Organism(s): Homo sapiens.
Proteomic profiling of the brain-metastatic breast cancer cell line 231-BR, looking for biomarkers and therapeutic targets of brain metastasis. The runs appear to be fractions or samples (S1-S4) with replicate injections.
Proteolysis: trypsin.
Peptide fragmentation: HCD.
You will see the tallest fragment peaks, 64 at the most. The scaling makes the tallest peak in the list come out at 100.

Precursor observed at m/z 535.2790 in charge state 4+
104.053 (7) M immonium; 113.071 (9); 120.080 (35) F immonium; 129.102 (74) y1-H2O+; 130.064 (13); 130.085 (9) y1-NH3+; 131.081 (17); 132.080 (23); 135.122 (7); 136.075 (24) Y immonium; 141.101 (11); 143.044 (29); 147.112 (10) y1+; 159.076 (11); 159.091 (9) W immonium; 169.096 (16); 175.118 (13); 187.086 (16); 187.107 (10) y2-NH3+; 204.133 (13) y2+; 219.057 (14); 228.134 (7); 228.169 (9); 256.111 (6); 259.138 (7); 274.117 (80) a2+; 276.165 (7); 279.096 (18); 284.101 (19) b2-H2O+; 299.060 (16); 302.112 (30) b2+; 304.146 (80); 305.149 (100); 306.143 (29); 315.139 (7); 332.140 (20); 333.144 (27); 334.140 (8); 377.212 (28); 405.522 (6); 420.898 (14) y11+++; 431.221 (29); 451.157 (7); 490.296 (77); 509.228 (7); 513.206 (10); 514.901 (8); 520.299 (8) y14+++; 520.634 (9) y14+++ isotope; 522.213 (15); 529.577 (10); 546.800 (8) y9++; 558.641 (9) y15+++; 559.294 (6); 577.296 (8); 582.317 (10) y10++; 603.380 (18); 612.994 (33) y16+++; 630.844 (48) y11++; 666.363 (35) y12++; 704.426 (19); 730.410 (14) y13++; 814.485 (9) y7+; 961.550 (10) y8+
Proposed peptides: {"DWYDVKAPAMFNIRNIGK": "99%"}
Modifications: none
Molecular formula: C98H148N26O26S
Calculated mass: 2137.0779 Da
Share of listed intensity explained: 41%
Bonds covered: 12 of 17
Protein match: Small ribosomal subunit protein eS1 (RPS3A, P61247)
Protein positions: 29-46
Species: Homo sapiens